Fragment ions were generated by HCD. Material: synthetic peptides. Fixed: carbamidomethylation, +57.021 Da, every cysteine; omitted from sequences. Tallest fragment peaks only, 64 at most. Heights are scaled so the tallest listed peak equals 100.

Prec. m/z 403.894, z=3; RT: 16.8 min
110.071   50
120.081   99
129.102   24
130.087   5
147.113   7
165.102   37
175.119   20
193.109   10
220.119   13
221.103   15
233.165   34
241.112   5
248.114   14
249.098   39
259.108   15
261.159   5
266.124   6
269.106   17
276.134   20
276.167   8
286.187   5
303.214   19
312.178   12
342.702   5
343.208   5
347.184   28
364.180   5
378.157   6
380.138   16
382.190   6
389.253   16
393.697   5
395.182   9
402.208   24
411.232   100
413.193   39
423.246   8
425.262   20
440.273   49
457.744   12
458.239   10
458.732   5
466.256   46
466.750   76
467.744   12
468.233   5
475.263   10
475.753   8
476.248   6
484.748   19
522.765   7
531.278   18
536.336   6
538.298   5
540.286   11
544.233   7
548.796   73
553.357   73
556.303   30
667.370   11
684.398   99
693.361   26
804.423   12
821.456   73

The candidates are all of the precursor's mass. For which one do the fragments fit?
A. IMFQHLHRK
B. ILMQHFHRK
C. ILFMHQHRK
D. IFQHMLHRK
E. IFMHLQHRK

Candidate D.

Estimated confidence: very high, 99%
Peaks accounted for: [(147.11, "y1"), (303.21, "y2"), (440.27, "y3"), (553.36, "y4"), (684.40, "y5"), (342.70, "y5²⁺"), (821.46, "y6"), (411.23, "y6²⁺"), (475.26, "y7²⁺"), (548.80, "y8²⁺"), (261.16, "b2"), (129.10, "y1-H2O"), (130.09, "y1-NH3"), (286.19, "y2-NH3"), (423.25, "y3-NH3"), (536.34, "y4-NH3"), (667.37, "y5-NH3"), (804.42, "y6-NH3"), (466.75, "y7-NH3²⁺"), (540.29, "y8-NH3²⁺"), (233.17, "a2"), (241.11, "HM-CO internal"), (266.12, "QH internal"), (269.11, "HM internal"), (276.13, "FQ internal"), (382.19, "HML internal"), (413.19, "FQH internal"), (544.23, "FQHM internal"), (110.07, "immonium H"), (120.08, "immonium F")]